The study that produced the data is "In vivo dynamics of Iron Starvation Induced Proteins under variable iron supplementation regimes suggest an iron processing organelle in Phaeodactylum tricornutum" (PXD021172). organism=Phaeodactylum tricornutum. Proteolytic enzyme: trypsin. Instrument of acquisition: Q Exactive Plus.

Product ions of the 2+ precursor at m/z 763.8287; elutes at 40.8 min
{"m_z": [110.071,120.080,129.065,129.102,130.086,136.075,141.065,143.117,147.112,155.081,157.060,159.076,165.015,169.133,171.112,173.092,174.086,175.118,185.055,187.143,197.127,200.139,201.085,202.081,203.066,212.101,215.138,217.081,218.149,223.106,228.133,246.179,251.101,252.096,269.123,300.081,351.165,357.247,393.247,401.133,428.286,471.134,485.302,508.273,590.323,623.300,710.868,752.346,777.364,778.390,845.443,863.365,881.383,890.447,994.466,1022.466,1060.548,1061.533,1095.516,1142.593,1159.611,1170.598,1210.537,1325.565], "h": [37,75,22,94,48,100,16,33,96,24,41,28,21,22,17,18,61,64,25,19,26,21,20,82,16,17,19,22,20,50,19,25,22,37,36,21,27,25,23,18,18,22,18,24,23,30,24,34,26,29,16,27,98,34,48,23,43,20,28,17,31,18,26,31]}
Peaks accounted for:
| m/z | ion |
|---|---|
| 120.080 | F immonium |
| 129.102 | y1-18 |
| 130.086 | y1-17 |
| 147.112 | y1 |
| 174.086 | a2 |
| 185.055 | b2-17 |
| 202.081 | b2 |
| 246.179 | y2 |
| 300.081 | b3-17 |
| 393.247 | y3 |
| 508.273 | y4 |
| 623.300 | y5 |
| 752.346 | y6 |
| 863.365 | y7-18 |
| 881.383 | y7 |
| 994.466 | y8 |
| 1095.516 | y9 |
| 1210.537 | y10 |
| 1325.565 | y11 |
Matches: {"NSDDTIEEDDFVK": "99%"}
Calculated monoisotopic mass: 1525.6420 Da; Error: +0.5 ppm; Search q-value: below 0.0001; Protein match: Uncharacterized protein (PTTT1_LOCUS7165, A0A8J9TEY1); Residues: 112-124; Organism: Phaeodactylum tricornutum; Measured neutral mass: 1525.643 Da; Residues whose order the peaks leave open: N1-S2